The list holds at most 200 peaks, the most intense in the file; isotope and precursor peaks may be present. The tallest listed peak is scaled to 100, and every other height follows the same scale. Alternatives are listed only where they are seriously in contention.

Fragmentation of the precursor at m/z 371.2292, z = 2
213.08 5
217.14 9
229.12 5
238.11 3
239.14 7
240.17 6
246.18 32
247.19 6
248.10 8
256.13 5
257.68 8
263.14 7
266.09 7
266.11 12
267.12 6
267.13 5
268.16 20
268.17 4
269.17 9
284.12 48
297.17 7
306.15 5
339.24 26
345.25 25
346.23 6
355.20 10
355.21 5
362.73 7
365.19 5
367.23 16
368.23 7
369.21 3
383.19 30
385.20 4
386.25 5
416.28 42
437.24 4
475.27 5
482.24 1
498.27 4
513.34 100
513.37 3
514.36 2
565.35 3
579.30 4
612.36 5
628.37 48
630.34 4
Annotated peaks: y2 at 246.18, y3 at 345.25, y4 at 416.28, y5 at 513.34, y6 at 628.37, b2 at 229.12, internal DPA at 284.12, internal PAVV at 367.23, internal DPAV at 383.19
Candidates:
  IDPAVVK [confident]
Formula: C34H60N8O10; Precursor mass error: +0.8 ppm; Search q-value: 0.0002; Taxon: Caulobacter vibrioides; Order not shown by the fragments: V6-K7

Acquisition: Source organism: Caulobacter vibrioides NA1000. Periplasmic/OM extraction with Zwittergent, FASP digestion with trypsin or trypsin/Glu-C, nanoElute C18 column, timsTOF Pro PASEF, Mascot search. Sample conditions: strain: NA1000; medium: PYE. Digested with trypsin. The data come from timsTOF Pro.